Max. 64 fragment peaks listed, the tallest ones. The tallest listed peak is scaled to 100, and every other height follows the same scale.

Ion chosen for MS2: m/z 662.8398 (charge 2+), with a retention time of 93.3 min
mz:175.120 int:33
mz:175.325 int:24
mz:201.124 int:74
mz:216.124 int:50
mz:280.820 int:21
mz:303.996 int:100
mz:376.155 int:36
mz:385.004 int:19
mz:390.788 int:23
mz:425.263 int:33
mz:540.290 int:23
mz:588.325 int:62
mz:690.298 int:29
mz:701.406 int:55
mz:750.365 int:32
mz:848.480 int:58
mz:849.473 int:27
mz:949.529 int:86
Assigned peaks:
* 175.120 = y1
* 425.263 = y3
* 588.325 = y4
* 701.406 = y5
* 848.480 = y6
* 949.529 = y7
* 376.155 = b3
* 201.124 = a2
Shortlist:
- DLM[+15.9949]TFLYHLR (very strong, 99%)
Calculated mass: 1323.6645 Da
Error: +0.4 ppm
Matched intensity: 56%
Organism: Danio rerio
Observed mass: 1323.665 Da
Order not fixed by the main ion series: D1-M3, H8-L9

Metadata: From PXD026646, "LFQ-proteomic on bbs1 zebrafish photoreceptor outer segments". Sample source (organism): Danio rerio. The enzyme used for digestion was trypsin. Measured on Q Exactive HF (HCD).